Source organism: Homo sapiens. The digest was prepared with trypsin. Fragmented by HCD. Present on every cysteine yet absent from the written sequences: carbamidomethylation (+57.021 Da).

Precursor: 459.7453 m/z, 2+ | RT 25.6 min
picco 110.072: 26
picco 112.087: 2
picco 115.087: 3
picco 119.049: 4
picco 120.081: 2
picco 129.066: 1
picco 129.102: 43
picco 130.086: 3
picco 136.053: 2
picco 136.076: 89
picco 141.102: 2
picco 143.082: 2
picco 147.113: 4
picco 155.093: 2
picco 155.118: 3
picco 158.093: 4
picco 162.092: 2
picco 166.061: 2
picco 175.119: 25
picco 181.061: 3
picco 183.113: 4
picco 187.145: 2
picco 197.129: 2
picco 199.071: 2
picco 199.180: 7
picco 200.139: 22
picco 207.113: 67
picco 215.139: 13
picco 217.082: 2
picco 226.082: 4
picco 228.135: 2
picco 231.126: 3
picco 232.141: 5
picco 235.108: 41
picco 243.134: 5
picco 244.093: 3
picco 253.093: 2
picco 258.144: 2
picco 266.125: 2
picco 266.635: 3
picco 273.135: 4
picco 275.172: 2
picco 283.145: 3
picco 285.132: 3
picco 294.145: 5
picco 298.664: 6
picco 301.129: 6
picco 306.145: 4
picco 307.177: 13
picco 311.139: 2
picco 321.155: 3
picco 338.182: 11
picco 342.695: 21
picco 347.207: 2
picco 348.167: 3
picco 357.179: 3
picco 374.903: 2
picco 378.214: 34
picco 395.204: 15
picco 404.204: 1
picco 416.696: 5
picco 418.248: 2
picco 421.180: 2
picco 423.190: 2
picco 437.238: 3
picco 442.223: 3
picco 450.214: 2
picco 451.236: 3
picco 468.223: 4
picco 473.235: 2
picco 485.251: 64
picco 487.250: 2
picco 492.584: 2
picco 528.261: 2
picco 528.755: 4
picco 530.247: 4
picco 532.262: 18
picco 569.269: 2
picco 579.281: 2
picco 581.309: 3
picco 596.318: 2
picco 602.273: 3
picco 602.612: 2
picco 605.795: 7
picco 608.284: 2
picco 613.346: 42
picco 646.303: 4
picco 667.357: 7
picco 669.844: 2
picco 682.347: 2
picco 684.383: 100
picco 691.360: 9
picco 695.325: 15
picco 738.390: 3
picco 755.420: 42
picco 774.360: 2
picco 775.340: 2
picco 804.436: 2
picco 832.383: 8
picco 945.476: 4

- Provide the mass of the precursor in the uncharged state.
  Mass (neutral) 917.476 Da, computed as (m/z − 1.00728) × 2.

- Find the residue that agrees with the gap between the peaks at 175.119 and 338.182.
  The gap amounts to 163.063; the matching residue is tyrosine (Y) at residue mass 163.063.

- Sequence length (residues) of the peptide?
  Its length is 7 residues.

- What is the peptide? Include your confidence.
  YAAKFYR (almost certain)

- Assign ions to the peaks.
  m/z 175.119: y1
m/z 338.182: y2
m/z 485.251: y3
m/z 613.346: y4
m/z 307.177: y4(2+)
m/z 684.383: y5
m/z 342.695: y5(2+)
m/z 755.420: y6
m/z 378.214: y6(2+)
m/z 235.108: b2
m/z 306.145: b3
m/z 581.309: b5
m/z 158.093: y1-NH3
m/z 321.155: y2-NH3
m/z 468.223: y3-NH3
m/z 596.318: y4-NH3
m/z 298.664: y4-NH3(2+)
m/z 667.357: y5-NH3
m/z 738.390: y6-NH3
m/z 207.113: a2
m/z 451.236: prec-NH3(2+)
m/z 115.087: internal-AA-CO
m/z 143.082: internal-AA
m/z 200.139: internal-AK
m/z 283.145: internal-FY-CO
m/z 311.139: internal-FY
m/z 347.207: internal-AKF
m/z 418.248: internal-AAKF
m/z 112.087: imm. R-NH3
m/z 120.081: imm. F
m/z 136.076: imm. Y

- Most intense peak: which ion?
  m/z 684.383 represents y5, namely the last 5 residues (AKFYR), charge 1+.

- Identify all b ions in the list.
  b2, b3 and b5.

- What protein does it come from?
  Antiviral innate immune response effector IFIT1 (IFIT1, P09914), residues 256 to 262 (not unique: other genes encoding it, 2).

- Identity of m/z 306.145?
  The peak at m/z 306.145 is the ion b3, which here means the first 3 residues (YAA), charge 1+.